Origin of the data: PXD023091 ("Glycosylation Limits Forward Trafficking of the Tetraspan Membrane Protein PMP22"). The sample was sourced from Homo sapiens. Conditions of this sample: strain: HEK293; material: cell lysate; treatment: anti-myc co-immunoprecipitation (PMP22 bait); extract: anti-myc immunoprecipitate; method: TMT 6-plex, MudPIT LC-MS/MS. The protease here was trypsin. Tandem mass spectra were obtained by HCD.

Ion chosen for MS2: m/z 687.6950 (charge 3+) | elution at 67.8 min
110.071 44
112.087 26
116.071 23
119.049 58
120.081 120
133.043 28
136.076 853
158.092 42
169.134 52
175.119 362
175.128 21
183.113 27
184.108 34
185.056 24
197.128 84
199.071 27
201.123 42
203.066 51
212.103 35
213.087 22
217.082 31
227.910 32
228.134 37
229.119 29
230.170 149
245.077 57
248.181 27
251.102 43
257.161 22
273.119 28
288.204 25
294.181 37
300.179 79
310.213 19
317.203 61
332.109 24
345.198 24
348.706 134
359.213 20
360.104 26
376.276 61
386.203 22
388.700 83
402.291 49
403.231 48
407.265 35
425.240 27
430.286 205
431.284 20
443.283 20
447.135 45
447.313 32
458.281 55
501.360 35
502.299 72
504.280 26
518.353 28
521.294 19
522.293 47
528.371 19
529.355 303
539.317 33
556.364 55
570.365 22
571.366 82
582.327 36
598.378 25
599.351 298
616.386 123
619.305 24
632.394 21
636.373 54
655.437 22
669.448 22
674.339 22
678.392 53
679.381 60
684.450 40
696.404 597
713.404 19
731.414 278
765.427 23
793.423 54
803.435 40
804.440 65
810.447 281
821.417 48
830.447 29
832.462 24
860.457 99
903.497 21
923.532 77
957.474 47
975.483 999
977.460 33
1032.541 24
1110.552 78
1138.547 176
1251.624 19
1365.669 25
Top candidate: (+229.16)-SLVSDEDYLNPPVIDR (prob. 0.99)
Elemental formula: C88[13C]4H146N21[15N]O31 | Calculated mass: 2060.0629 Da | Error: +0.1 ppm | Explained intensity: 80% | Cleavages seen: 14 of 15 | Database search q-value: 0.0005 | Organism: Homo sapiens
Interpreted peaks: 112.09 = imm R-NH3 | 136.08 = imm Y | 158.09 = y1-NH3+ | 169.13 = int PV-CO | 175.12 = y1+ | 184.11 = int NP-CO | 185.06 = int SD-H2O | 197.13 = int PV | 201.12 = int ID-CO | 203.07 = int SD | 212.10 = int NP | 217.08 = int DE-CO | 228.13 = int LN | 229.12 = int ID | 230.17 = cleaved tag | 245.08 = int DE | 273.12 = y2-NH3+ | 294.18 = int PPV | 300.18 = y5++ | 310.21 = int PVI | 317.20 = b1+ | 332.11 = int SDE | 348.71 = y6++ | 360.10 = int DED | 386.20 = y3-NH3+ | 402.29 = a2+ | 403.23 = y3+ | 407.27 = int PPVI | 425.24 = int PVID | 430.29 = b2+ | 447.14 = int SDED | 501.36 = a3+ | 502.30 = y4+ | 522.29 = int PPVID | 529.36 = b3+ | 582.33 = y5-NH3+ | 598.38 = b4-H2O+ | 599.35 = y5+ | 616.39 = b4+ | 678.39 = y6-H2O+ | 679.38 = y6-NH3+ | 696.40 = y6+ | 713.40 = b5-H2O+ | 731.41 = b5+ | 793.42 = y7-NH3+ | 810.45 = y7+ | 832.46 = a6+ | 860.46 = b6+ | 923.53 = y8+ | 957.47 = b7-H2O+ | 975.48 = b7+ | 1110.55 = a8+ | 1138.55 = b8+ | 1251.62 = b9+ | 1365.67 = b10+